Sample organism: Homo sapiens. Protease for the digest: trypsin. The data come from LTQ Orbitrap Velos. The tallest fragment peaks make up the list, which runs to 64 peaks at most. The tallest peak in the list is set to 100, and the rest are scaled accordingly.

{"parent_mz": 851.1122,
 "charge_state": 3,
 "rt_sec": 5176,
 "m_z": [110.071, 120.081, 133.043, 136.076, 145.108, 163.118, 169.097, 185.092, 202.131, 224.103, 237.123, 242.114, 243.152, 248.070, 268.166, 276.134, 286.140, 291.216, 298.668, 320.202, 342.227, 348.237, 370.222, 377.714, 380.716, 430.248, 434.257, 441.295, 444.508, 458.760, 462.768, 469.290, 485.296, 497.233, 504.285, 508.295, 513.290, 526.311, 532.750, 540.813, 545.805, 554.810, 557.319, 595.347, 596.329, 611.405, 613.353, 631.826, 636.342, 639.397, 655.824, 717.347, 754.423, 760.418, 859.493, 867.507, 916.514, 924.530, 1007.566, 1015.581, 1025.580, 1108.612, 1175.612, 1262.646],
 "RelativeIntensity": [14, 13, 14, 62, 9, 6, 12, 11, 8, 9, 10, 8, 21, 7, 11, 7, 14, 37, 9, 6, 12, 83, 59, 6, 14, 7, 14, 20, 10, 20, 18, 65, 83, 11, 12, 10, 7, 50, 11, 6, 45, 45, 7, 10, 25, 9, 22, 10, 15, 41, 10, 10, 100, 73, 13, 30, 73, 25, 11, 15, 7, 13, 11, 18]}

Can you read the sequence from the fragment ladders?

The precursor sits at m/z 851.1122 with charge 3+, so the neutral mass is 2550.315 Da.

The y series is read from the C-terminus and starts from water plus a proton (19.018):
y1 291.216: +272.198 = K(+144.10)
y2 348.237: +57.021 = G
y3 485.296: +137.059 = H
y4 613.353: +128.057 = Q
y5 760.418: +147.065 = F
y6 859.493: +99.075 = V
y7 916.514: +57.021 = G
y8 1015.581: +99.067 = V
y9 1175.612: +160.031 = C(+57.02)
y10 1262.646: +87.034 = S
Going from the last y ion to the whole peptide (MH+): 1288.68 = a gap, left open

From the N-terminus, the b series, with one proton (1.007) as its origin:
b1 202.131: +201.124 = G with the terminal +144.10
b3 370.222: +168.091 = a gap, perhaps A + P
b4 469.290: +99.068 = V
b5 526.311: +57.021 = G
b6 639.397: +113.086 = L/I
b7 754.423: +115.026 = D
b8 867.507: +113.084 = L/I
b9 924.530: +57.023 = G
b10 1025.580: +101.050 = T

The complement of y 1262.646 lies 264.10 from b 1025.580: a gap, perhaps T + Y

Combined: (+144.10)-G{168.091}VGLDLGT{264.10}SC(+57.02)VGVFQHGK(+144.10). These steps give only the mass of each gap. L stands for leucine or isoleucine, which have the same mass.

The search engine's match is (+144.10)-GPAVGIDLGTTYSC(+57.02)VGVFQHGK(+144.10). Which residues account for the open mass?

The gap of 168.091 is PA, calculated 168.090.
The gap of 264.10 is TY, calculated 264.111.
Its calculated mass is 2550.314 Da, and the precursor gives 2550.315.

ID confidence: 0.99
Peak identities:
291.216	y1
348.237	y2
485.296	y3
243.152	y3++
613.353	y4
760.418	y5
380.716	y5++
859.493	y6
430.248	y6++
916.514	y7
458.760	y7++
1015.581	y8
508.295	y8++
1175.612	y9
1262.646	y10
631.826	y10++
202.131	b1
370.222	b3
469.290	b4
526.311	b5
639.397	b6
754.423	b7
867.507	b8
924.530	b9
1025.580	b10
595.347	y4-H2O
596.329	y4-NH3
298.668	y4-NH3++
1007.566	b10-H2O
1108.612	b11-H2O
342.227	a3
441.295	a4
611.405	a6
169.097	int(PA)
248.070	int(SC(+57.02))
268.166	int(PAV)
276.134	int(FQ)
286.140	int(GID)
110.071	imm(H)
120.081	imm(F)
133.043	imm(C(cam))
136.076	imm(Y)